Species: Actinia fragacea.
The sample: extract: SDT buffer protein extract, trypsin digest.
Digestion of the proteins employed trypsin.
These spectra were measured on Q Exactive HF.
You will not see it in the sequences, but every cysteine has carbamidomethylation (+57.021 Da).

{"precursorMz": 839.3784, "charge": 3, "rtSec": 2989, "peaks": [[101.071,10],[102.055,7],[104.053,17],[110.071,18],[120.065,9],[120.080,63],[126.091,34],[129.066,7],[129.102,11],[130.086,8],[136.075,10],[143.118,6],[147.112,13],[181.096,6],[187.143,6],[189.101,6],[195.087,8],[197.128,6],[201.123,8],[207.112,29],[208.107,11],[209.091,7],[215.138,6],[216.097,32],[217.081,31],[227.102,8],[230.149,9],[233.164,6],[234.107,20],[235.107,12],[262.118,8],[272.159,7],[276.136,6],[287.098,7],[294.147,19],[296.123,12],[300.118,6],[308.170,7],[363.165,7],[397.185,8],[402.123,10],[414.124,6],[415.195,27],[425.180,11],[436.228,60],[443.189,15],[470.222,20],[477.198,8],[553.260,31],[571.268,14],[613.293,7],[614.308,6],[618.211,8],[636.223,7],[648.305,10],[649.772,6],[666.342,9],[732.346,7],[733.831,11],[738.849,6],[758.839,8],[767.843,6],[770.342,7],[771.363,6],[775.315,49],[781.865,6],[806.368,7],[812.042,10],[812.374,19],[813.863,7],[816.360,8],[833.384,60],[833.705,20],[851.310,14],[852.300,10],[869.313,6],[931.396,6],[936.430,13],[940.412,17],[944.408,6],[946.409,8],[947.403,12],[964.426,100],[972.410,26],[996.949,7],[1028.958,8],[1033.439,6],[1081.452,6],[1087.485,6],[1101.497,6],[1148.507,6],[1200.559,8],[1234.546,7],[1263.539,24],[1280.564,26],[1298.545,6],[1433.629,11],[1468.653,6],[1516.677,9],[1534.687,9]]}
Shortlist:
1. QPSFLGMESAGIHETCYNSIM(+15.99)K	90%
Mods: oxidation on M21; Chemical formula: C107H166N28O36S3; Theoretical neutral mass: 2515.1182 Da; Bond coverage: 10 of 21; Source protein: Actin, cytoplasmic-like (LOC116301916, A0A6P8IJM9); Protein positions: 264-285; Measured neutral mass: 2515.113 Da; Residues whose order the peaks leave open: Q1-F4, G6-E8, G11-I12, H13-T15, Y17-I20
Peak annotations: immonium F 120.08, precursor-H2O 3+ 833.38, int(SAG) 216.10, y(17) 2+ 972.41, precursor-NH3 3+ 833.71, y(2) 294.15, immonium H 110.07, y(17)-CH4SO 2+ 940.41, immonium M 104.05, b(4)-NH3 443.19, y(1) 147.11, b(3)-NH3 296.12, b(2)-H2O 208.11, y(1)-H2O 129.10, b(14)-H2O 2+ 733.83, immonium Y 136.08, a(1) 101.07, y(2)-CH4SO 230.15, b(12)-H2O 1200.56, y(1)-NH3 130.09, b(17)-NH3 2+ 946.41, y(18) 2+ 1028.96, y(10)-CH4SO 1234.55, b(2)-NH3 209.09, int(GIH) 308.17, y(14) 2+ 813.86, b(6)-NH3 613.29, immonium E 102.06, y(13) 2+ 770.34, y(6) 771.36, y(10) 2+ 649.77, y(10) 1298.55, y(12) 1468.65, y(14)-CH4SO 2+ 781.87, y(7) 931.40, y(2)-H2O 276.14, b(11)-H2O 1087.49